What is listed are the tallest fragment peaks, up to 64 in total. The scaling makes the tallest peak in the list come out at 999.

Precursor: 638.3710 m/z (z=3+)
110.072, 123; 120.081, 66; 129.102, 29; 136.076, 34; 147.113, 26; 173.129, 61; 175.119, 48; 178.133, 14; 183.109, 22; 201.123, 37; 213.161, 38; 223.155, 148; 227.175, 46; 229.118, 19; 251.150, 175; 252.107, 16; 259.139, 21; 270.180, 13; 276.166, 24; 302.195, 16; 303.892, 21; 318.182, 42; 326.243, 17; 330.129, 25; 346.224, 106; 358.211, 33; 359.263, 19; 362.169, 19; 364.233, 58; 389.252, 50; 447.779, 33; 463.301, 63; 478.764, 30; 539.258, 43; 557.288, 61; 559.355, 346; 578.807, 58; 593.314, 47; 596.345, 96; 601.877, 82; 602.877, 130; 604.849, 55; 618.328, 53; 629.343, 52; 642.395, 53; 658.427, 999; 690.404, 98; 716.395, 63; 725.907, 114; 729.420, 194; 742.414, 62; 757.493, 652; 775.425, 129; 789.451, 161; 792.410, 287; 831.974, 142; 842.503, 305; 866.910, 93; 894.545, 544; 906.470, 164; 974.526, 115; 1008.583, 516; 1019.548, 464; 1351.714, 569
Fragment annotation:
ion	m/z
y6	658.427
y7	757.493
y12	1351.714
y8	894.545
y9	1008.583
b9	1019.548
y5	559.355
b7	792.410
b2	251.150
a2	223.155
y15++	831.974
y14++	775.425
imm(H)	110.072
y13++	725.907
b3-H2O	346.224
b4	463.301
b10++	578.807
b3	364.233
y3	389.252
y1	175.119
internal LL	227.175
internal LV	213.161
internal DL-CO	201.123
y8++	447.779
internal VDD	330.129
y2	276.166
y2-NH3	259.139
internal DL	229.118
internal LLV	326.243
internal NH	252.107
internal VGI	270.180
Possible sequences:
#1 HLLVVDDLNHVVGIITR [0.99]
Elemental formula: C86H145N25O24
Cleavages seen: 13 of 16
Protein match: CBS domain-containing protein (PPAR00522_LOCUS2485, A0A7S0ULL4)
Residues: 384-400
Neutral mass: 1912.091 Da

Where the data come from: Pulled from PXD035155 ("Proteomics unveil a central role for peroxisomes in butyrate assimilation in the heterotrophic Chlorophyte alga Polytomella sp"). The sample originates from Polytomella sp. SAG 198.80. The sample: strain: SAG 198.80; material: cells; medium: HAP medium with acetate (1 gC/L); time: exponential growth phase. Digest: trypsin. Mass spectrometer used: Q Exactive HF.